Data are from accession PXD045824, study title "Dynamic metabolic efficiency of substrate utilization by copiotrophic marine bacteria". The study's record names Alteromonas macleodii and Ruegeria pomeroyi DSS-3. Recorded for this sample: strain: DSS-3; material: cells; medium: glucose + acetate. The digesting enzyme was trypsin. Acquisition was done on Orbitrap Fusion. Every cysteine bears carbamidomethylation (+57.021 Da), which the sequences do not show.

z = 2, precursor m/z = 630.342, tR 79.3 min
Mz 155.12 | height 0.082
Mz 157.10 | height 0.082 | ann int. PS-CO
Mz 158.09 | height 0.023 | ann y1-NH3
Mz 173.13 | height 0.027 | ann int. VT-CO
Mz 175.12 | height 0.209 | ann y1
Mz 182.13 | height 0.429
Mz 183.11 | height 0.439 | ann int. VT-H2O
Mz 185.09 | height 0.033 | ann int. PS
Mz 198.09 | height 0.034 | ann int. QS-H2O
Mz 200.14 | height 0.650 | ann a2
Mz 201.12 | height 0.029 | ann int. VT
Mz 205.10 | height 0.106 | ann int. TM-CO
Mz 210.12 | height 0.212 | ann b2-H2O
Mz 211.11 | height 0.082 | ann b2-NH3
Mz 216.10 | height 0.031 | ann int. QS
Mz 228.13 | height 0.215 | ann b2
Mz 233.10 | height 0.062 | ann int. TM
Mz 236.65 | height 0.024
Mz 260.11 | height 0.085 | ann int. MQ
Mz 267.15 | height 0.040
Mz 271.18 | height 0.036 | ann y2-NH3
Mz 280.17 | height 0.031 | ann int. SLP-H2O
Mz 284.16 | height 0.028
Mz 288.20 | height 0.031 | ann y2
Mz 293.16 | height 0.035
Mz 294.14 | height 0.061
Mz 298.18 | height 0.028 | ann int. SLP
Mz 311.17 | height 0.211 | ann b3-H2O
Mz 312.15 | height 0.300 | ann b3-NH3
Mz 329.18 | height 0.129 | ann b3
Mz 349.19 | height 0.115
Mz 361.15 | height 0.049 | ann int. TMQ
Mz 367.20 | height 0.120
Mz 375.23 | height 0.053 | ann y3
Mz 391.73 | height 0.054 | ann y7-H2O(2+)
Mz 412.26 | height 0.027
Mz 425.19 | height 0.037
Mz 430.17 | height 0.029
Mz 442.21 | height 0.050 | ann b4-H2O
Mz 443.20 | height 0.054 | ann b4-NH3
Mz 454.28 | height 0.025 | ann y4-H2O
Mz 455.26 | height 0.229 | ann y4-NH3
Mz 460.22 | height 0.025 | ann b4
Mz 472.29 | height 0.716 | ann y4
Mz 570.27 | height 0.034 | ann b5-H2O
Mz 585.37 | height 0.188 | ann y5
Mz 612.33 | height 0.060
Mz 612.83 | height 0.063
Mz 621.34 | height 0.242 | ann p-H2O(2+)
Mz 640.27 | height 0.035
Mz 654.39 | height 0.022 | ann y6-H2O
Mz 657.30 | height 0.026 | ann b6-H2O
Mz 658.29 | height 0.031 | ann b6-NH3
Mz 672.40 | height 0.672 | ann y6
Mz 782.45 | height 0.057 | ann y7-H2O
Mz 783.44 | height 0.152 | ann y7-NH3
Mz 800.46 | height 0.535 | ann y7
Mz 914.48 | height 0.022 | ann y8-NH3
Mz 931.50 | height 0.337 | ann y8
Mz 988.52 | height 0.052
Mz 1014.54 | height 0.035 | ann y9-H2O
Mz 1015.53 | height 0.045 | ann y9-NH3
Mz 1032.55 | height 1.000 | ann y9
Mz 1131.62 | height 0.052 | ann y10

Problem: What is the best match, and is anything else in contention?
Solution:
1. QVTMQSLPSIR	confident, 99%

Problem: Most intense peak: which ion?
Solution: The peak at m/z 1032.55 comes from y9, that is, the last 9 residues (TMQSLPSIR), charge 1+.

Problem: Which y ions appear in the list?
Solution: y1, y2, y3, y4, y5, y6, y7, y8, y9 and y10.

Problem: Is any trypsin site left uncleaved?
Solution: No site was missed.